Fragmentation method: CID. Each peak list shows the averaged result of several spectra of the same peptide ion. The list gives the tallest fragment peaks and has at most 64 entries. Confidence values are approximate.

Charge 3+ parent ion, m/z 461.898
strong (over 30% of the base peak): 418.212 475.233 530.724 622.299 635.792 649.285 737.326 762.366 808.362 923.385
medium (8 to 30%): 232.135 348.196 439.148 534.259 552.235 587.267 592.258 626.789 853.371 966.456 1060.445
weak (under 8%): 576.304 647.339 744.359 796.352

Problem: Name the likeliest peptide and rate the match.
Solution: LPIHDADFGWGR (near certain, 99%)

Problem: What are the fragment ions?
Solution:
- y_4, 475.233
- y_9++, 530.724
- y_8, 923.385
- y_5, 622.299
- y_11++, 635.792
- PIHDAD internal, 649.285
- b_7, 762.366
- y_7, 808.362
- y_3, 418.212
- y_6, 737.326
- y_9, 1060.445
- HDAD internal, 439.148
- y_10++, 587.267
- PIHDA internal, 534.259
- PIH internal, 348.196
- y_11-H2O++, 626.789
- y_2, 232.135
- b_9, 966.456
- b_5, 576.304
- b_7-H2O, 744.359
- b_6, 647.339

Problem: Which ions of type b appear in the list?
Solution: b5, b6, b7 and b9.